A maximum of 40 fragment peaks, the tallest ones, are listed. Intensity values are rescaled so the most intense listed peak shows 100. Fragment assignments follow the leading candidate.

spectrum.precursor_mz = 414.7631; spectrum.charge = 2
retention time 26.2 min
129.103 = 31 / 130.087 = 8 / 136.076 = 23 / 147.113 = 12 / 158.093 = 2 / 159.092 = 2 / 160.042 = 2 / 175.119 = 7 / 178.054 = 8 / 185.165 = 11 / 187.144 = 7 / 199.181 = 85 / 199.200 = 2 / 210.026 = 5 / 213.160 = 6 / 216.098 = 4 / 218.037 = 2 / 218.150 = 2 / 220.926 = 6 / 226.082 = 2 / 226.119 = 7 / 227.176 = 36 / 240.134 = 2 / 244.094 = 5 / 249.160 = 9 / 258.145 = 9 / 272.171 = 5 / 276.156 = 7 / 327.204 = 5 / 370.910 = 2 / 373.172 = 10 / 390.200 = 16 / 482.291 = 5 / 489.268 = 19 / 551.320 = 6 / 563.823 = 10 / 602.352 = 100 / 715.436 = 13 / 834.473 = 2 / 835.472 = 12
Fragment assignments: y5 602.352; a2 199.181; b2 227.176; y1-H2O 129.103; y4 489.268; y3 390.200; y6 715.436; y1 147.113; internal LV-CO 185.165; y3-NH3 373.172; y2-H2O 258.145; y1-NH3 130.087; y2 276.156; internal LV 213.160; internal NE 244.094; internal LVN 327.204; internal NE-CO 216.098; internal NE-H2O 226.082
Shortlist:
1) LILVNEK [95%]
Precursor mass error: -0.0 ppm; Explained intensity: 74%; Order not shown by the fragments: none

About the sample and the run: The sample derives from Dictyostelium discoideum. O-fucosylated proteins of Dictyostelium discoideum slugs were captured by immunoprecipitation with anti-O-Ser-fucose antibodies. Wild-type AX3 was compared with a spy knockout lacking the O-fucosyltransferase, using three biological replicates with three technical replicates each. Experimental condition: strain: AX3; genotype: wild type; treatment: immunoprecipitation with anti-O-Ser-fucose antibody; extract: anti-FOS immunoprecipitate. Enzyme: trypsin. The mass spectrometer used was Q Exactive Plus, with HCD as the fragmentation method.